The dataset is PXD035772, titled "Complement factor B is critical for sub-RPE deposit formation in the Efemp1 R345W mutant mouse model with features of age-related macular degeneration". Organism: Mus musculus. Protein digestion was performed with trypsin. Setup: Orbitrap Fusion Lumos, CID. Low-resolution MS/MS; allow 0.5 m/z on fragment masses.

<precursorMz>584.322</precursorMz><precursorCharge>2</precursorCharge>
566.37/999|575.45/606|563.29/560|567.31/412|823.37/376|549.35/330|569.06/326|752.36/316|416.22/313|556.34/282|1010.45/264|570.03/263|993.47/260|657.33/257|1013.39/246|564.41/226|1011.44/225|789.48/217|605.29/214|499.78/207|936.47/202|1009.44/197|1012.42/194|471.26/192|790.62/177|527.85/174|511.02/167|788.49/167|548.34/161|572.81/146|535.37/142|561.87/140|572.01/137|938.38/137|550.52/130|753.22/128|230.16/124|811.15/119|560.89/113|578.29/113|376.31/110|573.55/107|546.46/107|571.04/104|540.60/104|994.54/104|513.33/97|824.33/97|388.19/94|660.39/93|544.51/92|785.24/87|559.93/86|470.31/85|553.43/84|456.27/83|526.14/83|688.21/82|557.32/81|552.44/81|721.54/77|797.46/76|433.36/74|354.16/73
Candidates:
1. (+229.16)-GEFPYLGR	0.98
Mods: a TMT 6/10/11-plex tag on the N-terminus
Elemental formula: C52[13C]4H83N12[15N]O14
Share of listed intensity explained: 30%
Bonds covered: 6 of 7
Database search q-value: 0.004
Protein match: Membrane-associated guanylate kinase, WW and PDZ domain-containing protein 3 (Magi3, Q9EQJ9)
Protein positions: 40-47
Precursor neutral mass: 1166.629 Da
Peak annotations:
388.19: a2
416.22: b2
563.29: b3
564.41: b3 13C
575.45: p-H2O^2+
605.29: y5
660.39: b4
752.36: y6
753.22: y6 13C
823.37: b5
824.33: b5 13C
936.47: b6
993.47: b7
994.54: b7 13C